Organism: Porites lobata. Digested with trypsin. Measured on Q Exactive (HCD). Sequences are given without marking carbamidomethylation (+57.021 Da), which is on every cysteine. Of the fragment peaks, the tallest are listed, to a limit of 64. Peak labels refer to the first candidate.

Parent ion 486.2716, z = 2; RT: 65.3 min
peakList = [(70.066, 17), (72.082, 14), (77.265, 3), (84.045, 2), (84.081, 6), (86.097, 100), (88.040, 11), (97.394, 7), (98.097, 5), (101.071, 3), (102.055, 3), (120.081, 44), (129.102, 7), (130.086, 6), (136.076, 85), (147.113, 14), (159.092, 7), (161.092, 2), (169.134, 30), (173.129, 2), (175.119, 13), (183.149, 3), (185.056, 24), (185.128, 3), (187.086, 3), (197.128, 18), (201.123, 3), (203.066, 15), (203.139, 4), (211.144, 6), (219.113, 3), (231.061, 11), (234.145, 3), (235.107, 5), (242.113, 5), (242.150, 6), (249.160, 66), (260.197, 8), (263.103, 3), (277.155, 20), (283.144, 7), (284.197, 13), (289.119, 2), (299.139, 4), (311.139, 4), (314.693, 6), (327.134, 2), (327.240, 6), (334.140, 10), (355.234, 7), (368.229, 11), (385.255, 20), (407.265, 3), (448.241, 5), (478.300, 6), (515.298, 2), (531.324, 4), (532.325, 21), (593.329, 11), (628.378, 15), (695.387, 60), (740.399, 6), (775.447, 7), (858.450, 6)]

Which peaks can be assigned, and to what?
175.119: y_1+ +R
385.255: y_3+ +PI
532.325: y_4+ +F
695.387: y_5+ +Y
858.450: y_6+ +Y
277.155: b_2+ +LY
368.229: y_3-NH3+
515.298: y_4-NH3+
249.160: a_2+
183.149: int. PI-CO
211.144: int. PI
283.144: int. YF-CO
299.139: int. YY-CO
311.139: int. YF
327.134: int. YY
70.066: Imm-P
86.097: Imm-L/I
120.081: Imm-F
136.076: Imm-Y

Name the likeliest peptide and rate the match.
LYYFPIR (confidence 0.98)